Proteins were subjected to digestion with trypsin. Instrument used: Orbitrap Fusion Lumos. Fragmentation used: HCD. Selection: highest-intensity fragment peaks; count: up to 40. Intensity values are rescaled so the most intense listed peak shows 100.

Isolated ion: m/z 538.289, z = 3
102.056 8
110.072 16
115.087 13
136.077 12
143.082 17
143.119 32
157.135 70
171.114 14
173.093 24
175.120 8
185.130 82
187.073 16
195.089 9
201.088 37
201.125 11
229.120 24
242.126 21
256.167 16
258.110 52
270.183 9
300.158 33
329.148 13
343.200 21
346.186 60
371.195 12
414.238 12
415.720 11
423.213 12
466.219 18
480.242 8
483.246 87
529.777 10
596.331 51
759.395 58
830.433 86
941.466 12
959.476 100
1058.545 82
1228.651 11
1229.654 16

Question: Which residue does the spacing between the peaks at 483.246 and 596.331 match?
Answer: Here the gap is 113.085, a match for leucine or isoleucine (L/I) with its residue mass of 113.084.

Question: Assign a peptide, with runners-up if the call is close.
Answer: IAAEGIVEAYIHGGGR, 99%

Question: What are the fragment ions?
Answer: 102.056 = Imm-E | 110.072 = Imm-H | 115.087 = AA-CO internal | 136.077 = Imm-Y | 143.082 = AA internal | 143.119 = GI-CO internal | 157.135 = a2 | 171.114 = GI internal | 173.093 = AE-CO internal | 175.120 = y1 | 185.130 = b2 | 187.073 = EG internal | 195.089 = HG internal | 201.088 = AE internal | 201.125 = VE-CO internal | 229.120 = VE internal | 242.126 = y5++ | 256.167 = b3 | 258.110 = AEG internal | 270.183 = GIV internal | 300.158 = EGI internal | 329.148 = AAEG internal | 346.186 = y4 | 371.195 = AEGI internal | 415.720 = y8++ | 466.219 = y5-NH3 | 480.242 = y9++ | 483.246 = y5 | 529.777 = y10++ | 596.331 = y6 | 759.395 = y7 | 830.433 = y8 | 941.466 = y9-H2O | 959.476 = y9 | 1058.545 = y10 | 1228.651 = y12 | 1229.654 = y12 M+1

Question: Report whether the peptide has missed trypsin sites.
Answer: No.